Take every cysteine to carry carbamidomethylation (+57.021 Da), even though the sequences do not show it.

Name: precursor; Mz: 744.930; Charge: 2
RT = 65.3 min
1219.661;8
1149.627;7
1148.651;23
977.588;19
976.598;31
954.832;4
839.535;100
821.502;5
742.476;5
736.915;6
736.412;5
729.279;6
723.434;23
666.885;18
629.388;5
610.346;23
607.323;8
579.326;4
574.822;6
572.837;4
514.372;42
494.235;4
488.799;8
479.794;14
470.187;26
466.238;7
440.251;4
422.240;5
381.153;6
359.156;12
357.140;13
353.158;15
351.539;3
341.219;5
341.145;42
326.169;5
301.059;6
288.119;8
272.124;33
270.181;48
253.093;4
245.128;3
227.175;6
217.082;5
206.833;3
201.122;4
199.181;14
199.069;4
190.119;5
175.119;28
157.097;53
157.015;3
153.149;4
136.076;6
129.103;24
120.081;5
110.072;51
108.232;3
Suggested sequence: [Carbamyl]-LLAGDHPIDLLLR
Assignment confidence: 99%
Calculated mass: 1487.8460 Da; Share of listed intensity explained: 64%; Bonds covered: 9 of 12; Source protein: SPARC-like protein 1 (SPARCL1, Q14515); Species: Homo sapiens
Peak labels: H immonium = 110.072; a1 = 129.103; b1 = 157.097; y1 = 175.119; internal LL-CO = 199.181; internal LL = 227.175; internal DH = 253.093; b2 = 270.181; internal PID = 326.169; b3 = 341.219; internal AGDH = 381.153; y8-H2O^2+ = 479.794; y8^2+ = 488.799; y4 = 514.372; y10^2+ = 574.822; y11^2+ = 610.346; y5 = 629.388; y12^2+ = 666.885; parent-NH3^2+ = 736.412; parent-NH3^2+ iso1 = 736.915; y6 = 742.476; y7 = 839.535; y8 = 976.598; y10 = 1148.651; y11 = 1219.661

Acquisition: organism=Homo sapiens. Sample details: material: lung tissue; clinical group: lung squamous cell carcinoma tumor; method: label-free LC-MS/MS, Q Exactive, basic reversed-phase fractionation; fraction: bRPLC fraction 01. Protease used: trypsin. Note that fragmentation was by HCD.